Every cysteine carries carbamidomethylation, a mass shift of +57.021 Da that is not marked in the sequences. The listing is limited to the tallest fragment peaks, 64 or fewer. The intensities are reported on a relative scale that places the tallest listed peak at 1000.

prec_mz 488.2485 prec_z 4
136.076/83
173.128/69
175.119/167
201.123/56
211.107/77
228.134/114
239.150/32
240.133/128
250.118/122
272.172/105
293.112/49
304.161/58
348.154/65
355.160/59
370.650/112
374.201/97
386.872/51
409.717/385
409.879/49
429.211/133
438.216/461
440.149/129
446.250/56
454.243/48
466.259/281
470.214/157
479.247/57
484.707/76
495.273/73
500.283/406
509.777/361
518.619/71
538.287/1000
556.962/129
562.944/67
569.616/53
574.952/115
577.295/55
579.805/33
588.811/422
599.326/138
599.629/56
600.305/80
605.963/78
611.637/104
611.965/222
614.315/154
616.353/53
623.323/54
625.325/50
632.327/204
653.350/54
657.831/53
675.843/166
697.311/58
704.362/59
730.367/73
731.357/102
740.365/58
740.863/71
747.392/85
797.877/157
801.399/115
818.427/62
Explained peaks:
173.128 internal SL-CO
175.119 y1
201.123 internal SL
211.107 b2-NH3
228.134 b2
272.172 y2
374.201 y6^2
409.717 y7^2
466.259 y8^2
509.777 y9^2
538.287 y10^2
574.952 y16^3
579.805 y11-H2O^2
588.811 y11^2
599.326 y5-NH3
600.305 b5
616.353 y5
623.323 y12-H2O^2
632.327 y12^2
675.843 y13^2
730.367 y6-NH3
731.357 y14-H2O^2
740.365 y14^2
740.863 y14^2 M+1
747.392 y6
797.877 y15^2
801.399 y7-NH3
818.427 y7
Rank 1: VQKDESSTGSLAMSTRPR
Posterior probability: 0.99
Close rivals: none close
Elemental formula: C78H136N26O30S | Theoretical neutral mass: 1948.9636 Da | Bonds covered: 14 of 17 | Protein's organism: Homo sapiens | Neutral mass: 1948.965 Da | Order not fixed by the main ion series: V1-Q2, S14-R16

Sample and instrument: Organism of origin: Homo sapiens. Sample conditions: method: label-free. The protein sample was treated with trypsin for digestion. Peptides were fragmented with HCD.